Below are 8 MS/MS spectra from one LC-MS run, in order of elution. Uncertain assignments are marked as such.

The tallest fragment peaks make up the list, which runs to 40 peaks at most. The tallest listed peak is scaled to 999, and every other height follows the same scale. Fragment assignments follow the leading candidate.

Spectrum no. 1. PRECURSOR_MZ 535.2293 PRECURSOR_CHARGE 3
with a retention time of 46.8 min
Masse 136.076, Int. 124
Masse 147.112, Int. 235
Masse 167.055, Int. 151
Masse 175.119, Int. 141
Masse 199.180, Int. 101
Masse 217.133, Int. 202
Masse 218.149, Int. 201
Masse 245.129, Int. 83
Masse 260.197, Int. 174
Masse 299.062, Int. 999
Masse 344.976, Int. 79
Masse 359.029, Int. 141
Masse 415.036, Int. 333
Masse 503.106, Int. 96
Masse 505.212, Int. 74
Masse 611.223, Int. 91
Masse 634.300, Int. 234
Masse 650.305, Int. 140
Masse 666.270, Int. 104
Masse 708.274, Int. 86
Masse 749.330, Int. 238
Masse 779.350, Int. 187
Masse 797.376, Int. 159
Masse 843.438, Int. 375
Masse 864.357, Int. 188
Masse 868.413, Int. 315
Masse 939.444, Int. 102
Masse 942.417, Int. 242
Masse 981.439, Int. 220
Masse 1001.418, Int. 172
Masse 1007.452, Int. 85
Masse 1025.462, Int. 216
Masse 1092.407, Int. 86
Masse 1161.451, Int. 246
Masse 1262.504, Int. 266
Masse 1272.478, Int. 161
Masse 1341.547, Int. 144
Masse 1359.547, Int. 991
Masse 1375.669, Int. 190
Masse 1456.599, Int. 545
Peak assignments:
ion	m/z
y1	147.11
a2	217.13
y2	218.15
b2	245.13
int. PTC[Carbamidomethyl]HD	611.22
y6	634.30
int. PPTC[Carbamidomethyl]HD	708.27
y7	749.33
y8	864.36
y9	1001.42
y10	1161.45
y11	1262.50
y12-H2O	1341.55
y12	1359.55
y13	1456.60
Possible peptides:
- FPPTC[Carbamidomethyl]HDN[Deamidated]GETEAK: confident
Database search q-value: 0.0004

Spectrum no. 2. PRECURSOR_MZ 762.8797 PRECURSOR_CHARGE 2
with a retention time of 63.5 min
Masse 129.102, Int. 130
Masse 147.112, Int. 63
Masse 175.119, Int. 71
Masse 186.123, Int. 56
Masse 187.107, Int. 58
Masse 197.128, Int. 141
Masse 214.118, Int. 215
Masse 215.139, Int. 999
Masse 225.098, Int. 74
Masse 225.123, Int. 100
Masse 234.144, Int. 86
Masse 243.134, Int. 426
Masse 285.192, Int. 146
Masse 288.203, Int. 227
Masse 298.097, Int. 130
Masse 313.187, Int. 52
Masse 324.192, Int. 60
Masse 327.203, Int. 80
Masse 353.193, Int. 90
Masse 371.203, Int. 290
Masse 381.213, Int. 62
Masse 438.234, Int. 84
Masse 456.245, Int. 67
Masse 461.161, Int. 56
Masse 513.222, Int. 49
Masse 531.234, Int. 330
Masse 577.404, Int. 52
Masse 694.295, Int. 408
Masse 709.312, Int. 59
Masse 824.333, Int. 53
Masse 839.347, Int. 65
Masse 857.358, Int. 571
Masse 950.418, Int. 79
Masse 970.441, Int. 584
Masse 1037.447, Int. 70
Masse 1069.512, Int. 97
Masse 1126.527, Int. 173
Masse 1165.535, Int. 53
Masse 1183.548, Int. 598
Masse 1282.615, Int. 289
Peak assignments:
ion	m/z
y1-H2O	129.10
y1	147.11
int. VGG	214.12
a2	215.14
int. HS	225.10
b2-H2O	225.12
y2	234.14
b2	243.13
int. C[Carbamidomethyl]H	298.10
int. VGGV	313.19
b3-H2O	324.19
int. IVGG	327.20
y3-H2O	353.19
y3	371.20
b4-H2O	381.21
b5-H2O	438.23
b5	456.25
int. YC[Carbamidomethyl]H	461.16
y4-H2O	513.22
y4	531.23
y5	694.30
y6-H2O	839.35
y6	857.36
y7	970.44
y8	1069.51
y9	1126.53
y10-H2O	1165.54
y10	1183.55
y11	1282.62
Possible peptides:
- EIVGGVLYYC[Carbamidomethyl]HSK: likely

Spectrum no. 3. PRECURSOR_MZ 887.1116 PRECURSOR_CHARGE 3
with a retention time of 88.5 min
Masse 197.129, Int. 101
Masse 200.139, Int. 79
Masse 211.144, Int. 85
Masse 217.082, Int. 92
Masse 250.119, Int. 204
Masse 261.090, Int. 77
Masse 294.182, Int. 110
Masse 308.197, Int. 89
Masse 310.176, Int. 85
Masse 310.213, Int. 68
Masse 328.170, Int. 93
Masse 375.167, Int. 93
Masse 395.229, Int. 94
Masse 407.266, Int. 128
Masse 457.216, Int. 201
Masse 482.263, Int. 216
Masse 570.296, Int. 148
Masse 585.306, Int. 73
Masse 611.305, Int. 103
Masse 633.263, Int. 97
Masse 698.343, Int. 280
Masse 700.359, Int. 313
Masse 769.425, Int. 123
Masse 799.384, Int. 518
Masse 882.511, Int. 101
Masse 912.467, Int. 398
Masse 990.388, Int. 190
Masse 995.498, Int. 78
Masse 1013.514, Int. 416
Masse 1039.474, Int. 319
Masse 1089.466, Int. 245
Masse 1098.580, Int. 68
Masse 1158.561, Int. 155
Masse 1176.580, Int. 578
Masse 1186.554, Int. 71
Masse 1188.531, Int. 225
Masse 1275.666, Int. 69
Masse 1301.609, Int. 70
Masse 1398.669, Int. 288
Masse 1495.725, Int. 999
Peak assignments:
ion	m/z
b4-NH3++	197.13
int. AK	200.14
int. SE	217.08
int. ME	261.09
y2	294.18
int. PVM	328.17
y3	395.23
y4	482.26
int. PVMEL	570.30
y5	611.31
y6	698.34
b7	769.43
y7	799.38
b8	882.51
y8	912.47
y9-H2O	995.50
y9	1013.51
b10	1098.58
y10-H2O	1158.56
y10	1176.58
Possible peptides:
- LAKPVMELSENN[Deamidated]GVYTLTSESTFK: likely
- LAKPVMELSEN[Deamidated]NGVYTLTSESTFK: unlikely
Same sequence; the site is what is uncertain.

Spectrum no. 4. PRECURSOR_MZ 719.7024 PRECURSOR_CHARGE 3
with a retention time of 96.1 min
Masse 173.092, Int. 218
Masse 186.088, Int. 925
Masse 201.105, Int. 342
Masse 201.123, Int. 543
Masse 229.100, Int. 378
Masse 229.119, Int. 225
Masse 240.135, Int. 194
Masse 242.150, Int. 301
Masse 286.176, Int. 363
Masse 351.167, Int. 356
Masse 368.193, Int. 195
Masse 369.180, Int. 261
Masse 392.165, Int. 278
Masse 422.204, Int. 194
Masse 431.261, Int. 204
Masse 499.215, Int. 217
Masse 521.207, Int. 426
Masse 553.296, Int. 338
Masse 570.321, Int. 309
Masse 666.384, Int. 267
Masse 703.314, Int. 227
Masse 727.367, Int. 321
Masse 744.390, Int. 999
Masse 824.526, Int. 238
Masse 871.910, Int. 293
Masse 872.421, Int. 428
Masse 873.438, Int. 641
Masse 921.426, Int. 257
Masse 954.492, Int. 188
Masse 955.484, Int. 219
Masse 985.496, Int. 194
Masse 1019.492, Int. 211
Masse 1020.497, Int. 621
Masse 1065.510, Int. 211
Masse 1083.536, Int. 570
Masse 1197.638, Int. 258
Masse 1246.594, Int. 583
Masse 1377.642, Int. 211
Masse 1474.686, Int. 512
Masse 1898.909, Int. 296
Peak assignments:
ion	m/z
int. TA	173.09
b2	186.09
int. PM-CO	201.11
int. VT	201.12
int. PM	229.10
int. TAL	286.18
b4-H2O	368.19
b4-NH3	369.18
int. PMY	392.17
y4	431.26
int. PSENA	499.22
int. PMYE	521.21
b6-NH3	553.30
b6	570.32
b7-NH3	666.38
y7-NH3	727.37
y7	744.39
y9	954.49
y10-H2O	1065.51
y10	1083.54
y11	1246.59
y12	1377.64
y13	1474.69
Possible peptides:
- ANVTALLPMYEN[Ammonia-loss]LPSENAVK: possible

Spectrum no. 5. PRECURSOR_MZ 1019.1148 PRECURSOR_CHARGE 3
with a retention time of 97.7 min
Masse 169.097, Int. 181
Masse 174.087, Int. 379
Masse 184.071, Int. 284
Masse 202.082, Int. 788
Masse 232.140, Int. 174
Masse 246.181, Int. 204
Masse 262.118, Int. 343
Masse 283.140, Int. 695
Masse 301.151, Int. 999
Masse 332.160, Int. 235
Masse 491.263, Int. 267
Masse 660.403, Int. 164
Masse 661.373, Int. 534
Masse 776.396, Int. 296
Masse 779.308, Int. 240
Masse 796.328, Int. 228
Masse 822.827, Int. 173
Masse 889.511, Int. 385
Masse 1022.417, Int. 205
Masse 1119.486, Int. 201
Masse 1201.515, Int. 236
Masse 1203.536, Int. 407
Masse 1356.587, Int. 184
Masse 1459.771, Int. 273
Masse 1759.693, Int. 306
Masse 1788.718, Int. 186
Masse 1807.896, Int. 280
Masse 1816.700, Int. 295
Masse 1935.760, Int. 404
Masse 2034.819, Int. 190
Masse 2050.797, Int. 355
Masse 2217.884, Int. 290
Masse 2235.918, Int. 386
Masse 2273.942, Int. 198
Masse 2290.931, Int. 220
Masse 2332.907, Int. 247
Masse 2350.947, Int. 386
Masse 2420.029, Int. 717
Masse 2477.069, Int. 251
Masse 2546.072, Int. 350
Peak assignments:
ion	m/z
int. PA	169.10
a2	174.09
b2-H2O	184.07
b2	202.08
y2	246.18
b3-H2O	283.14
b3	301.15
int. PAY	332.16
y5	491.26
y7	661.37
y8	776.40
y22-H2O++	1201.52
y22	2420.03
Possible peptides:
- NSVFSTPAYMYGPAQFHEVDDGIGGMVK plus a calcium ion in place of two protons (+37.947 Da), site not determined: possible

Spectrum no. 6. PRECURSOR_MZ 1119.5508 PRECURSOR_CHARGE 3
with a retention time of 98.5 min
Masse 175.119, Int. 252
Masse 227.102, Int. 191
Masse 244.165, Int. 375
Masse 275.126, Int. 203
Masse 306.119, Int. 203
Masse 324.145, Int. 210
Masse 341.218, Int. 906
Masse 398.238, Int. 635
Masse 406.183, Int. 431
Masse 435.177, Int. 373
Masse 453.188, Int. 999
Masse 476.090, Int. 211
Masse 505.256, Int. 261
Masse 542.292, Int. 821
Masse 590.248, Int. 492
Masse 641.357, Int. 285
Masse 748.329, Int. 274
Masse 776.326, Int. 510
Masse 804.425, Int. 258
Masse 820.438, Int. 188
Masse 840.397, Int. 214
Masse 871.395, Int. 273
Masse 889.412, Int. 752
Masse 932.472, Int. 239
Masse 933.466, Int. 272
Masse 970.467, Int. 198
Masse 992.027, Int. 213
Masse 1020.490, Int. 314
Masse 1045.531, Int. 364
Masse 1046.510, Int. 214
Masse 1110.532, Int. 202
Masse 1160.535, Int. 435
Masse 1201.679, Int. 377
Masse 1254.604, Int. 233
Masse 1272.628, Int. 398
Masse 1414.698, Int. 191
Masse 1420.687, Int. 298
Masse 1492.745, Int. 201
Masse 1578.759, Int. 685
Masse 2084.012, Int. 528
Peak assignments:
ion	m/z
y2	244.17
int. HH	275.13
int. WH	324.15
y3	341.22
y4	398.24
int. PGHN	406.18
b3-H2O	435.18
b3	453.19
y6	542.29
b4	590.25
y7	641.36
a5	748.33
b5	776.33
y8	804.43
b6-H2O	871.40
b6	889.41
y9	933.47
b7-H2O	970.47
y10	1020.49
b10-H2O	1254.60
b10	1272.63
y14	1420.69
y16	1578.76
Possible peptides:
- EWHHWLVGNIPGHNVSAGETLSEYVGSGPPK isolated at M+2: confident
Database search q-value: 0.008

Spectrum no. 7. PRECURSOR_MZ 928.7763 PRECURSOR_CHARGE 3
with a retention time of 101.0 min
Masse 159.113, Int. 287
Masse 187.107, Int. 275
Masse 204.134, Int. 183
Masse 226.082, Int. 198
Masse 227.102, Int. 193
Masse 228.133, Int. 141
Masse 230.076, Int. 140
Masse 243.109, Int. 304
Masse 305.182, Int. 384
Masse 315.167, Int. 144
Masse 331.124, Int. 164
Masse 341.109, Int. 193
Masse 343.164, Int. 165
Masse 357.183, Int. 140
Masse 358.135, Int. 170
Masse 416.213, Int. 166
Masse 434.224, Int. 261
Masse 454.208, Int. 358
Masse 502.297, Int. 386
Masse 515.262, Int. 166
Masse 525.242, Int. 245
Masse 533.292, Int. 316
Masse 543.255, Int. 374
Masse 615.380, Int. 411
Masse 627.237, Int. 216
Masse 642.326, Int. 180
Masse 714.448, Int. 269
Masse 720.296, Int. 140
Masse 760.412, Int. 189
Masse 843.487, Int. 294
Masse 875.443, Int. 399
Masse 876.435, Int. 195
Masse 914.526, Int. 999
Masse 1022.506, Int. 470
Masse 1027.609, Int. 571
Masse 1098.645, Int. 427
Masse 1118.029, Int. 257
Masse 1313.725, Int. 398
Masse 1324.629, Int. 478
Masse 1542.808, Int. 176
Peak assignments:
ion	m/z
y2-NH3	187.11
y2	204.13
y3	305.18
int. QVS	315.17
int. SDQ	331.12
y4-H2O	416.21
y4	434.22
b4-H2O	454.21
a5	515.26
b5-H2O	525.24
y5	533.29
b5	543.26
b6	642.33
y7	760.41
y8	875.44
y9	1022.51
y12	1324.63
Possible peptides:
- EGVWAVSDQFNQVSSQFN[Deamidated]NIVETGK: probable
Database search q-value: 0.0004

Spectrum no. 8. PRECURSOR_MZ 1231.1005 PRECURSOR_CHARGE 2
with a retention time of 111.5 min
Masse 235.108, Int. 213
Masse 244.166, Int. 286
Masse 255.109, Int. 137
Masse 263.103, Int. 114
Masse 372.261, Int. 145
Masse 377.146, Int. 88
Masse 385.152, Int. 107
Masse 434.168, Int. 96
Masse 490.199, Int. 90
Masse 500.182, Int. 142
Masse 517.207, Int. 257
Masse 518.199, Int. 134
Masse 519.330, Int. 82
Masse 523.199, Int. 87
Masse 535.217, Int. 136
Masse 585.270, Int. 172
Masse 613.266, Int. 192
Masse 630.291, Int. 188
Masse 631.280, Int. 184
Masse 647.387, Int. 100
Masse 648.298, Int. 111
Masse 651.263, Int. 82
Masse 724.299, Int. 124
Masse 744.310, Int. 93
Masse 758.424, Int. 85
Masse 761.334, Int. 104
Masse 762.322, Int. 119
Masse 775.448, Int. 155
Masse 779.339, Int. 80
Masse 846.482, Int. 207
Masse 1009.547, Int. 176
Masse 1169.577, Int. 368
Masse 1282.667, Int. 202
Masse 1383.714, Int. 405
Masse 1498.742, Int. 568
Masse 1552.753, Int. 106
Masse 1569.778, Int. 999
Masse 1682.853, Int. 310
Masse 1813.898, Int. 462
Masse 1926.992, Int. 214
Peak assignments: no assignments
Possible peptides: no reliable match

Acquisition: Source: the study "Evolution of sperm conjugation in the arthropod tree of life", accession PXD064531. Conditions of this sample: organism: Cuerna striata; material: spermatostyles (pooled from several males); extract: SDS-PAGE gel slice, in-gel tryptic digest; fraction: gel slice 4. Cleavage enzyme: trypsin. Instrument for these spectra: Orbitrap Fusion Lumos.